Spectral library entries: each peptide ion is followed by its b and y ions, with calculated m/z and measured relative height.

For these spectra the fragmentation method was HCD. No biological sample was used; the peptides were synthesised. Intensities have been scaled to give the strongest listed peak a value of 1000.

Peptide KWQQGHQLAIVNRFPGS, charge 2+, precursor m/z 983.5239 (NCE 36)
260.1241|690 = y3
315.1815|220 = b2
407.1925|230 = y4
443.2401|400 = b3
539.2831|140 = b9^2
563.2936|270 = y5
571.2987|140 = b4
595.8251|60 = b10^2
628.3202|80 = b5
645.3593|30 = b11^2
669.8675|90 = y12^2
677.3365|650 = y6
762.4075|50 = y14^2
765.3791|480 = b6
776.4050|1000 = y7
780.4313|240 = b13^2
826.4368|150 = y15^2
853.9655|250 = b14^2
889.4890|640 = y8
893.4377|300 = b7
902.4919|90 = b15^2
919.4764|250 = y16^2
931.0026|60 = b16^2
960.5261|950 = y9
1006.5217|180 = b8
1073.6102|790 = y10
1077.5588|200 = b9
1190.6429|150 = b10
1201.6688|590 = y11
1289.7113|60 = b11
1338.7277|250 = y12
1395.7491|430 = y13
1523.8077|120 = y14

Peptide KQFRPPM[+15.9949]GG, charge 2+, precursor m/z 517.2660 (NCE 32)
133.0608|81 = y2
257.1608|61 = b2
377.1489|30 = y4
404.2292|40 = b3
451.2393|71 = b7^2
474.2017|293 = y5
560.3303|152 = b4
630.3028|121 = y6
777.3712|1000 = y7
905.4298|868 = y8

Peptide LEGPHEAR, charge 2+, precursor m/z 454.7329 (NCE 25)
175.1190|30 = y1
243.1339|210 = b2
246.1561|120 = y2
256.6324|100 = y4^2
300.1554|50 = b3
305.1588|130 = y5^2
333.6695|1000 = y6^2
375.1987|80 = y3
398.1908|240 = y7^2
512.2576|60 = y4
534.2671|20 = b5
609.3104|100 = y5
663.3097|50 = b6
666.3318|590 = y6
795.3744|130 = y7

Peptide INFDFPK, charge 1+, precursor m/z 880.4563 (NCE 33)
147.1128|140 = y1
228.1343|560 = b2
244.1656|1000 = y2
375.2027|120 = b3
391.2340|470 = y3
490.2296|550 = b4
506.2609|150 = y4
637.2980|110 = b5
653.3293|170 = y5
734.3508|20 = b6
767.3723|100 = y6

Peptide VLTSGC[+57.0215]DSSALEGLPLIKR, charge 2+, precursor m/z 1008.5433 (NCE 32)
175.1190|350 = y1
213.1598|330 = b2
303.2139|210 = y2
314.2074|90 = b3
416.2980|100 = y3
458.2609|30 = b5
529.3820|30 = y4
618.2916|30 = b6
626.4348|1000 = y5
642.3877|30 = y12^2
699.9012|20 = y13^2
733.3185|60 = b7
739.5189|90 = y6
779.9165|40 = y14^2
796.5403|600 = y7
808.4272|120 = y15^2
851.9432|180 = y16^2
902.4671|300 = y17^2
907.3826|20 = b9
925.5829|470 = y8
959.0092|70 = y18^2
978.4197|50 = b10
1038.6670|400 = y9
1091.5038|20 = b11
1109.7041|290 = y10
1196.7361|300 = y11
1220.5464|20 = b12
1277.5677|30 = b13
1283.7682|290 = y12
1398.7952|190 = y13
1558.8258|80 = y14
1615.8472|140 = y15
1702.8793|80 = y16
1803.9269|80 = y17

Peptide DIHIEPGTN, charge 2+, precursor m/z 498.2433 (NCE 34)
133.0608|1000 = y1
229.1183|90 = b2
234.1084|140 = y2
240.1343|80 = b4^2
291.1299|30 = y3
366.1772|870 = b3
388.1827|190 = y4
432.2165|70 = b8^2
479.2613|350 = b4
608.3038|700 = b5
630.3093|40 = y6
705.3566|50 = b6
762.3781|90 = b7
863.4258|60 = b8

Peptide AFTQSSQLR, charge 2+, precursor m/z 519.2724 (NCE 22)
175.1190|60 = y1
219.1128|460 = b2
288.2030|80 = y2
320.1605|200 = b3
359.6957|60 = y6^2
410.2196|1000 = y7^2
416.2616|50 = y3
448.2191|40 = b4
483.7538|140 = y8^2
503.2936|230 = y4
535.2511|60 = b5
590.3256|650 = y5
718.3842|410 = y6
819.4319|810 = y7
863.4258|30 = b8

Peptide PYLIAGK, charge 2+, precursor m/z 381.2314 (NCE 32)
147.1128|240 = y1
204.1343|570 = y2
261.1234|460 = b2
275.1714|1000 = y3
374.2074|220 = b3
388.2554|390 = y4
487.2915|30 = b4
501.3395|370 = y5
664.4028|380 = y6

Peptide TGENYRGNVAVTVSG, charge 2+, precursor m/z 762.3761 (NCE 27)
159.0764|60 = b2
163.0713|260 = y2
262.1397|140 = y3
288.1190|80 = b3
363.1874|200 = y4
446.6990|60 = b8^2
496.2332|400 = b9^2
531.7518|820 = b10^2
581.2860|320 = b11^2
631.8098|460 = b12^2
681.3441|80 = b13^2
724.8600|200 = b14^2
892.3907|120 = b8
991.4592|400 = b9
1062.4963|620 = b10
1161.5647|1000 = b11
1262.6124|340 = b12
1361.6808|100 = b13

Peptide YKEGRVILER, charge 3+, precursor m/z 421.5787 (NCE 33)
175.1190|260 = y1
292.1656|10 = b2
304.1616|30 = y2
417.2456|90 = y3
421.7640|330 = y7^2
486.2853|1000 = y8^2
530.3297|70 = y4
550.3328|750 = y9^2
629.3981|80 = y5

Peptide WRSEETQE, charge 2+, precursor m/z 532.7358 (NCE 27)
148.0604|910 = y1
276.1190|150 = y2
377.1667|170 = y3
395.1799|400 = b6^2
506.2093|130 = y4
559.2623|170 = b4
688.3049|800 = b5
789.3526|1000 = b6
917.4112|920 = b7